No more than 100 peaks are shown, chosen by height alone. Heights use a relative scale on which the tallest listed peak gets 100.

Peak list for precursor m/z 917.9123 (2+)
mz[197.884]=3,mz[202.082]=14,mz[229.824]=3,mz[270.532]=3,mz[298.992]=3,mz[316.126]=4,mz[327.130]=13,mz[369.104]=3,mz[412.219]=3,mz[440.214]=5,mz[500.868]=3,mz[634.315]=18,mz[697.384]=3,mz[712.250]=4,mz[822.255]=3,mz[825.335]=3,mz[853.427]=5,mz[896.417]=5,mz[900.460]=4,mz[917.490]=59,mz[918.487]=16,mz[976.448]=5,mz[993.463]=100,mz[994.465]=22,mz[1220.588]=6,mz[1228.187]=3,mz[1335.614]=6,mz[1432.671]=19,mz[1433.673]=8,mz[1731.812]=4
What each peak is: y8 (993.46), y8 iso1 (994.47), y12 (1432.67), y5 (634.32), b2 (202.08), internal-PDN (327.13), y12 iso1 (1433.67), y10 (1220.59), y11 (1335.61), internal-PDNI (440.21), y7 (896.42), b7-NH3 (712.25), b3 (316.13), b8-NH3 (825.34)
Likeliest peptide: SNNSPDNIPFDTTQER, probability 0.99
Modified residues: none | Backbone bonds with an ion: 8 of 15 | Source protein: Bacteriochlorophyll synthase, 34 kDa subunit (chlG, Q8KCY7) | Taxon: Chlorobaculum tepidum | Precursor neutral mass: 1833.810 Da | Termini: one end was not made by the enzyme | Residues the ladder does not order: S1-N2, N7-I8, F10-D11, T12-R16

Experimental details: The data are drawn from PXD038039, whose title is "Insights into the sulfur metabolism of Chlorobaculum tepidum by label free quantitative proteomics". Source species: Chlorobaculum tepidum TLS. The sample: material: whole cell lysate; time: 40 hours post incubation. Digestion of the proteins employed trypsin. Fragmentation mode: HCD.